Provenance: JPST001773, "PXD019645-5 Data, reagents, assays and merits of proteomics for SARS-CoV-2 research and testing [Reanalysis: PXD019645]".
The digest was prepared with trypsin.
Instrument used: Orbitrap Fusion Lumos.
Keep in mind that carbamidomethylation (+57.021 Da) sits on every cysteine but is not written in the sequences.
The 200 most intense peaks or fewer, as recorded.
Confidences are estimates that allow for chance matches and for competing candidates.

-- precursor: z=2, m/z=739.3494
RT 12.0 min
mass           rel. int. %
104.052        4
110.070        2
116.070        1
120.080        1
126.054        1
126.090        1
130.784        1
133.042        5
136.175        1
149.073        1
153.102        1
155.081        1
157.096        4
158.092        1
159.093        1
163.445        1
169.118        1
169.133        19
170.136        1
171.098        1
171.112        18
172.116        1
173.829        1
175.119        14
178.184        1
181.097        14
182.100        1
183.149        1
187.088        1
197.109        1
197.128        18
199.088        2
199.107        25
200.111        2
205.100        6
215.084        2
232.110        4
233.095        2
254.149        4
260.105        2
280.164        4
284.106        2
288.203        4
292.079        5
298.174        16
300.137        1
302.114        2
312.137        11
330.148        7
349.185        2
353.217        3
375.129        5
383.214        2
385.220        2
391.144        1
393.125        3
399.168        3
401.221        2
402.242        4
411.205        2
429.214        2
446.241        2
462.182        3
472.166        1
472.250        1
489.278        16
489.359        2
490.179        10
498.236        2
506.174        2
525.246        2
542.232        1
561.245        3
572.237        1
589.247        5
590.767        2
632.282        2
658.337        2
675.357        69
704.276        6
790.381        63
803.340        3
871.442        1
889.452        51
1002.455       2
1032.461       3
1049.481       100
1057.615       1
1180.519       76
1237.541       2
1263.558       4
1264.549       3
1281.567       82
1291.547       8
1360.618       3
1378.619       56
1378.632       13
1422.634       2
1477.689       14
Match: VPTMCVDWSNIR
How sure: high
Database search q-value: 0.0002; Precursor neutral mass: 1476.684 Da; Order taken from the database: none
Ion assignments: 175.119 (y1); 288.203 (y2); 402.242 (y3); 489.278 (y4); 675.357 (y5); 790.381 (y6); 889.452 (y7); 1049.481 (y8); 525.246 (y8 2+); 1180.519 (y9); 590.767 (y9 2+); 1281.567 (y10); 1378.619 (y11); 197.128 (b2); 298.174 (b3); 429.214 (b4); 589.247 (b5); 803.340 (b7); 158.092 (y1-NH3); 385.220 (y3-NH3); 472.250 (y4-NH3); 658.337 (y5-NH3); 871.442 (y7-H2O); 1032.461 (y8-NH3); 1263.558 (y10-H2O); 632.282 (y10-H2O 2+); 1360.618 (y11-H2O); 280.164 (b3-H2O); 411.205 (b4-H2O); 169.133 (a2); 401.221 (a4); 1477.689 (p); 171.112 (internal-PT-CO); 181.097 (internal-PT-H2O); 199.107 (internal-PT); 205.100 (internal-TM-CO); 215.084 (internal-TM-H2O); 232.110 (internal-CV-CO); 233.095 (internal-TM); 260.105 (internal-CV); 292.079 (internal-MC); 302.114 (internal-DW); 312.137 (internal-PTM-H2O); 330.148 (internal-PTM); 391.144 (internal-MCV); 393.125 (internal-TMC); 490.179 (internal-PTMC); 506.174 (internal-MCVD); 704.276 (internal-PTMCVD); 104.052 (immonium M); 133.042 (immonium C(cam)); 159.093 (immonium W); 170.136 (a2 isotope); 172.116 (internal-PT-CO isotope); 182.100 (internal-PT-H2O isotope); 200.111 (internal-PT isotope)